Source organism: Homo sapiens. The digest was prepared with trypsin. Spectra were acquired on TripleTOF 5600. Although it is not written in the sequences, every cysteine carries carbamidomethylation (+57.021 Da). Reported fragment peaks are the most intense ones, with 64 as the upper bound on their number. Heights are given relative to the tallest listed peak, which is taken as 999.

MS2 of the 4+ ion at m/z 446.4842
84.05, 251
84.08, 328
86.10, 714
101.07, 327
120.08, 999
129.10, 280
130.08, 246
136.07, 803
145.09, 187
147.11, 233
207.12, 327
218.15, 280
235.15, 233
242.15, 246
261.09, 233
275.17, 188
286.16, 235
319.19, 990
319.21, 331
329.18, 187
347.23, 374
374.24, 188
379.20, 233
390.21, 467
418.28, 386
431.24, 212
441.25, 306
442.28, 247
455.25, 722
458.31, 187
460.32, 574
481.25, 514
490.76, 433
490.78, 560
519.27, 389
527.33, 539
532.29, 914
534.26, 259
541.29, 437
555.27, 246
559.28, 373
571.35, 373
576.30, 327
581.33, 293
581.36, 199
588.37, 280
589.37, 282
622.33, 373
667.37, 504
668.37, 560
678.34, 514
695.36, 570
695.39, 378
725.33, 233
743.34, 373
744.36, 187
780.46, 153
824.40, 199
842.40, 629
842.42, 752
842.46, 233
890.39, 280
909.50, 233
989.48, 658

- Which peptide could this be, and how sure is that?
  VAGHSLGYGFVNYVTAK
Posterior probability: 0.99

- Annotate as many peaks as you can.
  120.08 = immonium F; 319.19 = y3+; 842.42 = b9+; 86.10 = immonium L/I; 989.48 = b10+; 695.36 = y6+; 678.34 = y6-NH3+; 490.76 = y9-H2O++; 519.27 = y14+++; 622.33 = b7+; 581.33 = y5+; 129.10 = y1-H2O+; 218.15 = y2+; 130.08 = y1-NH3+; 824.40 = b9-H2O+

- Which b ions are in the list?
  b7, b9 and b10.

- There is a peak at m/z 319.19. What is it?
  The peak at m/z 319.19 belongs to y3+, i.e. the last 3 residues (TAK), charge 1+.